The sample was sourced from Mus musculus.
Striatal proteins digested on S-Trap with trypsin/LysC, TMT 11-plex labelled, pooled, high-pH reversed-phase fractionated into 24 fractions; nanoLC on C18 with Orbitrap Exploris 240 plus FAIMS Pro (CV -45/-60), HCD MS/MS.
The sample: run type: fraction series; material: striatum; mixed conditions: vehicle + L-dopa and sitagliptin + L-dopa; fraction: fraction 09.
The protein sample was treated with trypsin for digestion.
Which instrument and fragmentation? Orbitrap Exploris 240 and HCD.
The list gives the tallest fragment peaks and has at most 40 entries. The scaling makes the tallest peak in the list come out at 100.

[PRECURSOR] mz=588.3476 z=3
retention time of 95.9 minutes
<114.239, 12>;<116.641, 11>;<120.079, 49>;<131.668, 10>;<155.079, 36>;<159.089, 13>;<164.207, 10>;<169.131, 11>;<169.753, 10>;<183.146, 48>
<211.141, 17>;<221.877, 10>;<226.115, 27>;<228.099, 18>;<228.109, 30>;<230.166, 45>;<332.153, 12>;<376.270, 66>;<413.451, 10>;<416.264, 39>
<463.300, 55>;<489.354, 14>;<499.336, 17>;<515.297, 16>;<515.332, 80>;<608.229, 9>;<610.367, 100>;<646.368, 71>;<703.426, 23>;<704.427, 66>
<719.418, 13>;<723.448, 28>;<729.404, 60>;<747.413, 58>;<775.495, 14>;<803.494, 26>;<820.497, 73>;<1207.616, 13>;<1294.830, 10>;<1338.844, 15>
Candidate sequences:
  [TMT6plex]-SVVMTPVPLFSK[TMT6plex] (99%)
Modified residues: a TMT 6/10/11-plex tag on the N-terminus and a TMT 6/10/11-plex tag on K12
Theoretical neutral mass: 1762.0469 Da
Mass error: -14.7 ppm
Intensity explained: 64%
Backbone bonds with an ion: 9 of 11
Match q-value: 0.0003
Species: Mus musculus
Precursor neutral mass: 1762.021 Da
Order not shown by the fragments: S1-V2, P6-V7
Peaks accounted for: F immonium = 120.079; int. PL-CO = 183.146; int. PL = 211.141; cleaved tag = 230.166; y1 = 376.270; b2 = 416.264; y2 = 463.300; b3 = 515.332; y3 = 610.367; b4 = 646.368; a5 = 719.418; y4 = 723.448; b5-H2O = 729.404; b5 = 747.413; y5 = 820.497